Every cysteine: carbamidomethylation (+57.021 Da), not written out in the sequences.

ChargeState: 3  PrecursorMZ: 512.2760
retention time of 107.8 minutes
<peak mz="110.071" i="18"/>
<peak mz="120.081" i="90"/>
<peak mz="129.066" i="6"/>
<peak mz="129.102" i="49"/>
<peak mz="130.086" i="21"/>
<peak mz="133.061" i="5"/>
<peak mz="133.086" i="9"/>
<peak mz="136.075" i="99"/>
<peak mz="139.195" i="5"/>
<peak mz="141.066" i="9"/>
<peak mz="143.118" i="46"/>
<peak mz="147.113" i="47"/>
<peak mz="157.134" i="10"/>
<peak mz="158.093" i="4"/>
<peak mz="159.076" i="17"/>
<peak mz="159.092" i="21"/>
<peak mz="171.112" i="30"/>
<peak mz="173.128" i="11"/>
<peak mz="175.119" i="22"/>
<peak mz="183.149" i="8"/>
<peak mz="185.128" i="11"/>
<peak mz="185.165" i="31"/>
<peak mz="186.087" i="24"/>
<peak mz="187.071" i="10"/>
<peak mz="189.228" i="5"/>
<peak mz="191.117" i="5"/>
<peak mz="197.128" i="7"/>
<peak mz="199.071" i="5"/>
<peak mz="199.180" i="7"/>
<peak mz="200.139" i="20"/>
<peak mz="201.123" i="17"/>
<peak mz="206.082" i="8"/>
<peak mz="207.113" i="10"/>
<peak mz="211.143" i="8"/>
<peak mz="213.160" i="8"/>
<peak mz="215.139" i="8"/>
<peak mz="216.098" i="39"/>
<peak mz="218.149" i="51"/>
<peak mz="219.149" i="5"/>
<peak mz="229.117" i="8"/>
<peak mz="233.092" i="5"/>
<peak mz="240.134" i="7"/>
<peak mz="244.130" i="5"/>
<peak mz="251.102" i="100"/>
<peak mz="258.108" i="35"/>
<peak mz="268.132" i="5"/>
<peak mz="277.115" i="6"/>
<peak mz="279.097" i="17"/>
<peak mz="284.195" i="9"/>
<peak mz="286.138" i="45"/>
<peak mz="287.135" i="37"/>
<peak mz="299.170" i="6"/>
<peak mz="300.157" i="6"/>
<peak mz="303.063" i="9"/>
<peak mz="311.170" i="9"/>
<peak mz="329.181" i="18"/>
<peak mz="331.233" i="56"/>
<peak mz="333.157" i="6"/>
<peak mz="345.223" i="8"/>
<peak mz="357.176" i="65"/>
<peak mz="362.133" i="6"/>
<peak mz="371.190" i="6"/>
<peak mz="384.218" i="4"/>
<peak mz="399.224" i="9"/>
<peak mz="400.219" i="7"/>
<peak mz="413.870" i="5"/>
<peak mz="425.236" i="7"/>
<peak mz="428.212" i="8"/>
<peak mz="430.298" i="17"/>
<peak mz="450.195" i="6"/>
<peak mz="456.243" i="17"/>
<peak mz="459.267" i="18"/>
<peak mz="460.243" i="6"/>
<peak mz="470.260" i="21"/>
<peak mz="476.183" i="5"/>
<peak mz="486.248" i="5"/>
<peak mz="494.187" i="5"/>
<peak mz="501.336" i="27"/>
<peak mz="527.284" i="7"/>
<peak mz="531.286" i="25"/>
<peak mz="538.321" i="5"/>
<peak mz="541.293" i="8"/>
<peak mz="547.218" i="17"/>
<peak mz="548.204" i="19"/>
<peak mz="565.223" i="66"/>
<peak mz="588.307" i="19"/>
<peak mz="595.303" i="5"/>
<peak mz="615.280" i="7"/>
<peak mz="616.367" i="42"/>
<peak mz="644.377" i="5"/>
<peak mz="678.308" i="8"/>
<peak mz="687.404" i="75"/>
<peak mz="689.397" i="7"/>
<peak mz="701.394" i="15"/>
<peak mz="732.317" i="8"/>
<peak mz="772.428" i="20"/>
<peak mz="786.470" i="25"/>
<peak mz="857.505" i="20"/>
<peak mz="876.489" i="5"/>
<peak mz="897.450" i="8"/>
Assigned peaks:
147.113	y1 +K
218.149	y2 +A
331.233	y3 +I
430.298	y4 +V
501.336	y5 +A
616.367	y6 +D
687.404	y7 +A
786.470	y8 +V
857.505	y9 +A
279.097	b2 +DY
494.187	b4 +TN
565.223	b5 +A
678.308	b6 +L
129.102	y1-H2O
130.086	y1-NH3
200.139	y2-H2O
201.123	y2-NH3
701.394	y14-H2O(2+)
362.133	b3-H2O
547.218	b5-H2O
732.317	b7-NH3
251.102	a2
143.118	internal-AV-CO
157.134	internal-AL-CO
158.093	internal-NA-CO
159.076	internal-AD-CO
171.112	internal-AV
185.128	internal-AL
185.165	internal-VI-CO
186.087	internal-NA
187.071	internal-AD
213.160	internal-VI
216.098	internal-TN
258.108	internal-ADA
284.195	internal-LAV
286.138	internal-VAD
287.135	internal-TNA
299.170	internal-NAL
357.176	internal-AVAD
399.224	internal-DAVI
400.219	internal-TNAL
450.195	internal-YTNA
136.075	immonium Y
Call: DYTNALAVADAVIAK (confidence 0.99)
Mods: none
Molecular formula: C68H111N17O23
Explained intensity: 68%
Backbone bonds with an ion: 12 of 14
Order not fixed by the main ion series: D1-Y2, T3-N4

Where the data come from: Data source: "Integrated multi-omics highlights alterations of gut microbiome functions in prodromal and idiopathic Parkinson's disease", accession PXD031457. The sample: organism: human gut metagenome; material: feces. Cleaved with trypsin. Acquired on Q Exactive HF.